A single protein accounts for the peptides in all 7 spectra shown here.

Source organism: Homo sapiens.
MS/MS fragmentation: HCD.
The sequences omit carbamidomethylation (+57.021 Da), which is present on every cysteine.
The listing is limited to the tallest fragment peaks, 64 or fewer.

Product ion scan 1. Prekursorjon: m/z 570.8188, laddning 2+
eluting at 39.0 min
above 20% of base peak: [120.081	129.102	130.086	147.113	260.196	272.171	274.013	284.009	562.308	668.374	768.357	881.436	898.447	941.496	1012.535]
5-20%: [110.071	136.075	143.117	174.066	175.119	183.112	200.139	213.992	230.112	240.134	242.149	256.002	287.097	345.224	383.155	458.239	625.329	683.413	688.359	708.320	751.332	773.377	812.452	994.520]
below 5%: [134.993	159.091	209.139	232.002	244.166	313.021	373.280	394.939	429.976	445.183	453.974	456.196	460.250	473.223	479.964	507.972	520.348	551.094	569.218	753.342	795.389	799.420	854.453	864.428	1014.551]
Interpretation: KAEEYFLLK
P(correct): 99%
Lower-ranked matches: none
Annotation:
120.081  Imm-F
129.102  y1-H2O
130.086  y1-NH3
136.075  Imm-Y
147.113  y1
183.112  b2-NH3
200.139  b2
260.196  y2
373.280  y3
520.348  y4
562.308  precursor-NH3²⁺
683.413  y5
751.332  b6-NH3
768.357  b6
812.452  y6
881.436  b7
941.496  y7
994.520  b8
1012.535  y8

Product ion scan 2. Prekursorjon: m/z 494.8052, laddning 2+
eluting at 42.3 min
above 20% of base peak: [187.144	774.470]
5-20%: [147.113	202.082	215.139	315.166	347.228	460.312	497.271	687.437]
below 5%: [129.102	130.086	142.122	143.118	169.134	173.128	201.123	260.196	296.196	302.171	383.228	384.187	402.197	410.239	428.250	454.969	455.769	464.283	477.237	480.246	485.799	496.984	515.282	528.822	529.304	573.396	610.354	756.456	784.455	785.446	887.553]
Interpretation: TLSNLISLK
P(correct): 99%
Lower-ranked matches: none
Annotation:
129.102  y1-H2O
130.086  y1-NH3
147.113  y1
173.128  int. LS-CO
187.144  a2
201.123  int. LS
202.082  int. SN
215.139  b2
260.196  y2
302.171  b3
315.166  int. LSN
347.228  y3
428.250  int. LSNL
460.312  y4
485.799  precursor-H2O²⁺
573.396  y5
687.437  y6
756.456  y7-H2O
774.470  y7
887.553  y8

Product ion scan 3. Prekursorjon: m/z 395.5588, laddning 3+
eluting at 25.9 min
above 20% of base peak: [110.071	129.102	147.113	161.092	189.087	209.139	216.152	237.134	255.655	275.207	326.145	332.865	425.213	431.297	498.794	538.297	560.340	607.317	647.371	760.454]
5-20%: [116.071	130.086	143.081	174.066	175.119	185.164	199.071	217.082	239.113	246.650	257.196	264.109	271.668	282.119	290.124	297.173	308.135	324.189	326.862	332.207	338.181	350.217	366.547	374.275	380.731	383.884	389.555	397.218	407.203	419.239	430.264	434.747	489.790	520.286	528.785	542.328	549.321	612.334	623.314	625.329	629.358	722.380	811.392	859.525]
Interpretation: STHVLSEGVKK
P(correct): 99%
Lower-ranked matches: none
Annotation:
110.071  Imm-H
129.102  y1-H2O
130.086  y1-NH3
147.113  y1
161.092  a2
189.087  b2
199.071  int. SE-H2O
209.139  int. HV-CO
216.152  y4²⁺
217.082  int. SE
237.134  int. HV
239.113  int. TH
257.196  y2-H2O
271.668  y5-H2O²⁺
275.207  y2
308.135  b3-H2O
324.189  y6²⁺
326.145  b3
332.865  y9³⁺
338.181  int. THV
350.217  int. HVL
366.547  y10³⁺
374.275  y3
380.731  y7²⁺
389.555  precursor-H2O³⁺
397.218  a4
407.203  b4-H2O
425.213  b4
430.264  y8²⁺
431.297  y4
489.790  y9-H2O²⁺
498.794  y9²⁺
520.286  b5-H2O
538.297  b5
542.328  y5-H2O
549.321  y10²⁺
560.340  y5
607.317  b6-H2O
625.329  b6
629.358  y6-H2O
647.371  y6
760.454  y7
811.392  b8
859.525  y8

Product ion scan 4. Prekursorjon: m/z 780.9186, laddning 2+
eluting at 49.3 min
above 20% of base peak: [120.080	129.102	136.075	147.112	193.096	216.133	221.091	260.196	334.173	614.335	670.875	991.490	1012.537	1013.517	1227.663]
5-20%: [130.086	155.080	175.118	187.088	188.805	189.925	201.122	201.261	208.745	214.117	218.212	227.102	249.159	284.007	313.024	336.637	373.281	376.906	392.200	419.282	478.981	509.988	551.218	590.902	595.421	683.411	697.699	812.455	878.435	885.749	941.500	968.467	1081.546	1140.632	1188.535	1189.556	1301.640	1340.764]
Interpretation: GYISKAEEYFLLK
P(correct): 99%
Lower-ranked matches: none
Annotation:
120.080  Imm-F
129.102  y1-H2O
130.086  y1-NH3
136.075  Imm-Y
147.112  y1
193.096  a2
201.122  int. IS
216.133  int. SK
221.091  b2
260.196  y2
334.173  b3
373.281  y3
614.335  y10²⁺
670.875  y11²⁺
683.411  y5
812.455  y6
878.435  b8
941.500  y7
1012.537  y8
1140.632  y9
1227.663  y10
1301.640  b11
1340.764  y11

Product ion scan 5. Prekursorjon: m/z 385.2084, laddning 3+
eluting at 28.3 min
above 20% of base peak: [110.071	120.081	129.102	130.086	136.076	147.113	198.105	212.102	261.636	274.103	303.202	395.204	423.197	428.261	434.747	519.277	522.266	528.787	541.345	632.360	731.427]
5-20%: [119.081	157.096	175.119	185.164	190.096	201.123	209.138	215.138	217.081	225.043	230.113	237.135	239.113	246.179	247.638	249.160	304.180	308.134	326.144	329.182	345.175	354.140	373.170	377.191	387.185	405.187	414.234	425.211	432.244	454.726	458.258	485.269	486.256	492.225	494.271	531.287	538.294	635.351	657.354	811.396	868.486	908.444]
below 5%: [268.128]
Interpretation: PSTHVLSEGVK
P(correct): 90%
Lower-ranked matches: none
Annotation:
110.071  Imm-H
129.102  y1-H2O
130.086  y1-NH3
147.113  y1
157.096  a2
201.123  int. LS
209.138  int. HV-CO
212.102  b4²⁺
217.081  int. SE
237.135  int. HV
239.113  int. TH
246.179  y2
261.636  b5²⁺
268.128  b3-H2O
274.103  int. SEG
303.202  y3
308.134  int. STH-H2O
326.144  int. STH
373.170  int. SEGV
387.185  int. LSEG
395.204  a4
405.187  b4-H2O
414.234  y4-H2O
423.197  b4
425.211  int. STHV
432.244  y4
434.747  y8²⁺
454.726  b9²⁺
485.269  y9²⁺
494.271  a5
519.277  y5
522.266  b5
528.787  y10²⁺
632.360  y6
635.351  b6
731.427  y7
868.486  y8
908.444  b9

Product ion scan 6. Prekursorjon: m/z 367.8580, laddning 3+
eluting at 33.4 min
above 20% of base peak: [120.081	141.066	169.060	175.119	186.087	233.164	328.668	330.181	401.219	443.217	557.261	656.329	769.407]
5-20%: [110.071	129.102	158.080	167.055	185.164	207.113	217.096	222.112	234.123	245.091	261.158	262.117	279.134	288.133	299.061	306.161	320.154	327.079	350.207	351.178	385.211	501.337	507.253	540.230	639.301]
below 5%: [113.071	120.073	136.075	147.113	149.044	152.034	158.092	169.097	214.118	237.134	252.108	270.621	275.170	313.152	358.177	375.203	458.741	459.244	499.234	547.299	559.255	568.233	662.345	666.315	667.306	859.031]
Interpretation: ANFIVNHMR
P(correct): 99%
Lower-ranked matches: none
Annotation:
110.071  Imm-H
120.081  Imm-F
158.092  a2
169.060  b2-NH3
175.119  y1
186.087  b2
214.118  int. VN
222.112  y3²⁺
233.164  int. FI-CO
234.123  int. NF-CO
252.108  int. NH
261.158  int. FI
262.117  int. NF
270.621  y4-NH3²⁺
279.134  y4²⁺
306.161  y2
320.154  y5-NH3²⁺
328.668  y5²⁺
351.178  int. VNH
375.203  int. NFI
385.211  y6²⁺
443.217  y3
458.741  y7²⁺
507.253  y8-NH3²⁺
540.230  y4-NH3
557.261  y4
639.301  y5-NH3
656.329  y5
769.407  y6

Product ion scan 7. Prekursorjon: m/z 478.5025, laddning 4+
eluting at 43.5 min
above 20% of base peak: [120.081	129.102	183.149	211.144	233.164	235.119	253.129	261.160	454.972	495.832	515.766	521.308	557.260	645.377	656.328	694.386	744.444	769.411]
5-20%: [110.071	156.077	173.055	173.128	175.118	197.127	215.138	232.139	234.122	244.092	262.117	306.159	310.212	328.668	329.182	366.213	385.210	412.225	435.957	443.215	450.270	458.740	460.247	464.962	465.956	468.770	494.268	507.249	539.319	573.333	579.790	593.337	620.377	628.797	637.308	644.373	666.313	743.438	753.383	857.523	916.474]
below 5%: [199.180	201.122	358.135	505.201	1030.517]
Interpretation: ELKPAVDGANFIVNHMR
P(correct): 99%
Lower-ranked matches: none
Annotation:
110.071  Imm-H
120.081  Imm-F
173.055  int. DG
175.118  y1
215.138  a2
234.122  int. NF-CO
244.092  int. DGA
261.160  b5-H2O²⁺
262.117  int. NF
306.159  y2
328.668  y5²⁺
358.135  int. DGAN
385.210  y6²⁺
443.215  y3
450.270  b4-H2O
458.740  y7²⁺
507.249  y8-NH3²⁺
515.766  y8²⁺
521.308  b5-H2O
539.319  b5
557.260  y4
579.790  y10²⁺
620.377  b6-H2O
628.797  y11-NH3²⁺
637.308  y11²⁺
656.328  y5
769.411  y6
916.474  y7
1030.517  y8

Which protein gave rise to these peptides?
Acetylcholine receptor subunit delta (CHRND, Q07001).

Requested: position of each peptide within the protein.
TLSNLISLK (59-67), PSTHVLSEGVK (338-348), STHVLSEGVKK (339-349), GYISKAEEYFLLK (382-394), KAEEYFLLK (386-394), ELKPAVDGANFIVNHMR (434-450), ANFIVNHMR (442-450).

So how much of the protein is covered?
Coverage = 51/517 residues = 10%.